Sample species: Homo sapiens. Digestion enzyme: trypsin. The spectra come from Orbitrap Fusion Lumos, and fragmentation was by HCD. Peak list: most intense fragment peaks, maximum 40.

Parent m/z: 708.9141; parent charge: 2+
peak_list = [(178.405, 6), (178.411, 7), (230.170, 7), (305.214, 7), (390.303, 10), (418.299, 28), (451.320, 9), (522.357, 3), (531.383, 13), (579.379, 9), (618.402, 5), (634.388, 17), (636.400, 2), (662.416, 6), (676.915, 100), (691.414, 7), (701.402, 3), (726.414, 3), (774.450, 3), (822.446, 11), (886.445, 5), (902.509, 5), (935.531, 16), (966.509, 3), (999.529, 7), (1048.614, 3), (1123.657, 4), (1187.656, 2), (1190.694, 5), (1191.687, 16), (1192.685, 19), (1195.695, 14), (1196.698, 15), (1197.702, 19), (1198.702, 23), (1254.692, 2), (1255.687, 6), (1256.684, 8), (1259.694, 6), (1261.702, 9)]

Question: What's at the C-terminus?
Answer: Lysine, K.

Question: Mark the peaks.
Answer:
451.320 y(1) +K[TMTpro]
522.357 y(2) +A
579.379 y(3) +G
726.414 y(4) +M[Oxidation]
886.445 y(5) +C[Carbamidomethyl]
999.529 y(6) +I
418.299 b(1) +[TMTpro]-I
531.383 b(2) +I
691.414 b(3) +C[Carbamidomethyl]
966.509 b(6) +M[Oxidation]GA
662.416 y(4)-CH4SO
822.446 y(5)-CH4SO
935.531 y(6)-CH4SO
774.450 b(4)-CH4SO
902.509 b(6)-CH4SO
390.303 a(1)
676.915 parent-CH4SO^2
305.214 cleaved tag

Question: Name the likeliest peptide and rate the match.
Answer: [TMTpro]-IIC[Carbamidomethyl]M[Oxidation]GAK[TMTpro]
Conf.: confident, 99%